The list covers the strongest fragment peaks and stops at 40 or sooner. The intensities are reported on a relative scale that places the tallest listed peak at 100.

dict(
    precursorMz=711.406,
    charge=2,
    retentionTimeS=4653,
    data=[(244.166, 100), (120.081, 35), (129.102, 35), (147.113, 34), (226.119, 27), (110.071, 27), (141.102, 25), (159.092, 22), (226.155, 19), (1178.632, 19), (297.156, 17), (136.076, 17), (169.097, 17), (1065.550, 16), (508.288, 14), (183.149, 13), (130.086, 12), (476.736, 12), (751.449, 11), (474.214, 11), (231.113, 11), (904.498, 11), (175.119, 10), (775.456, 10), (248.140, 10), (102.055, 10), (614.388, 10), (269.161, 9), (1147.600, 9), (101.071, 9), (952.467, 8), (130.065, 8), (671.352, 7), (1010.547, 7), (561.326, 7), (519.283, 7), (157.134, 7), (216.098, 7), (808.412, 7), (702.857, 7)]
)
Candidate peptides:
#1 PAGAFNLHGSLLPK	90%
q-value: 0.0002 | Measured neutral mass: 1420.797 Da | Peptide ends: one end was not made by the enzyme
What each peak is: 110.071 immonium H; 120.081 immonium F; 129.102 y1-H2O; 130.086 y1-NH3; 141.102 a2; 147.113 y1; 169.097 b2; 226.119 b3; 226.155 y2-H2O; 244.166 y2; 269.161 a4; 297.156 b4; 476.736 b10²⁺; 614.388 y6; 671.352 b7; 751.449 y7; 808.412 b8; 952.467 b10; 1065.550 b11; 1178.632 b12

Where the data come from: The proteins had been digested by trypsin. The fragmentation method was HCD.